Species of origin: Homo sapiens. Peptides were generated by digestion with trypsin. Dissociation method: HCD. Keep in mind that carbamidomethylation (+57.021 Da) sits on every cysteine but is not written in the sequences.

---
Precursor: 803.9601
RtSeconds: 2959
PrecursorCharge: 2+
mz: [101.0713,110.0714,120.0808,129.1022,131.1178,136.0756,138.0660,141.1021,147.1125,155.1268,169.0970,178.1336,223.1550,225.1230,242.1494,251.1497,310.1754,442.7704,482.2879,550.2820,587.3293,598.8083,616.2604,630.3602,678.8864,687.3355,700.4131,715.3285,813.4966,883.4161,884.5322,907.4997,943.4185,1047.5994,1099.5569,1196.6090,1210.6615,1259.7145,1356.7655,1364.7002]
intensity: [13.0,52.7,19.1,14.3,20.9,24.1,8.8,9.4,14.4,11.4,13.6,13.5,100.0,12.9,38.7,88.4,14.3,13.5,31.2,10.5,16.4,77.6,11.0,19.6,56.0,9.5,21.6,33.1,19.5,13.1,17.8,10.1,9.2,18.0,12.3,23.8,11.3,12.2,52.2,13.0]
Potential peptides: {"HLPPAALHLIAYYK": 0.90}
Mods: none | Chemical formula: C79H119N19O17 | Theoretical neutral mass: 1605.9031 Da | Precursor mass error: +1.6 ppm | Cleavages seen: 6 of 13 | Stretches of unproven order: H1-L2, P4-A6, H8-Y12
Ion assignments:
* 110.0714 = imm(H)
* 129.1022 = y1-H2O
* 136.0756 = imm(Y)
* 141.1021 = int. PA-CO
* 147.1125 = y1
* 169.0970 = int. PA
* 223.1550 = a2
* 251.1497 = b2
* 310.1754 = y2
* 587.3293 = b6
* 630.3602 = y11^2+
* 678.8864 = y12^2+
* 700.4131 = b7
* 907.4997 = y7
* 1259.7145 = y11
* 1356.7655 = y12